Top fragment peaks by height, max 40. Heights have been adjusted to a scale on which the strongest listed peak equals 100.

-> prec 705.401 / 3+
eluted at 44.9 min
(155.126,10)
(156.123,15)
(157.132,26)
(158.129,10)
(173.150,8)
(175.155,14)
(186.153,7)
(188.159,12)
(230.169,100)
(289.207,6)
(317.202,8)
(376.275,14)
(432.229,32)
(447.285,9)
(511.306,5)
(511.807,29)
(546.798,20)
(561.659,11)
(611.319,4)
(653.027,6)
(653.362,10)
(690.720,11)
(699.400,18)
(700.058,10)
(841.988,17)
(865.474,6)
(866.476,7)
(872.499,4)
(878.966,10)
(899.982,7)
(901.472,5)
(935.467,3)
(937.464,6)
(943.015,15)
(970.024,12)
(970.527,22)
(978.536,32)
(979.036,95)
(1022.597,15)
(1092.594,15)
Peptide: [+229.1629]-SDTSK[+229.1629]DEC[+57.0215]K[+229.1629]K[+229.1629], confident
Mods: a TMT 6/10/11-plex tag on the N-terminus, a TMT 6/10/11-plex tag on K5, carbamidomethylation on C8, a TMT 6/10/11-plex tag on K9 and a TMT 6/10/11-plex tag on K10; Formula: C78[13C]16H160N18[15N]4O29S; Calculated monoisotopic mass: 2113.1860 Da; Matched intensity: 45%; Protein: Serotransferrin (TF, A0ABI7XZV6); Residues: 356-365; Precursor neutral mass: 2113.181 Da; Stretches of unproven order: T3-D6, C8-K9
Identified fragments: 230.169 intact tag | 289.207 a1+ | 317.202 b1+ | 376.275 y1+ | 432.229 b2+ | 447.285 y3++ | 511.807 y4++ | 546.798 b6++ | 561.659 y8+++ | 611.319 b7++ | 699.400 prec-H2O+++ | 841.988 y8++ | 1022.597 y4+ | 1092.594 b6+

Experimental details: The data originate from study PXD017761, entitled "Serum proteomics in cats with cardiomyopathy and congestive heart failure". The sample comes from Felis catus. The study looks for serum protein biomarkers of feline primary cardiomyopathy with congestive heart failure. Serum from cats with cardiomyopathy and congestive heart failure, cats with asymptomatic cardiomyopathy and healthy cats was compared by TMT-based quantitative proteomics. Each run is a TMT sixplex pool of five samples plus a pooled internal standard. Recorded for this sample: material: serum. Protein digestion was performed with trypsin. Instrument = Q Exactive.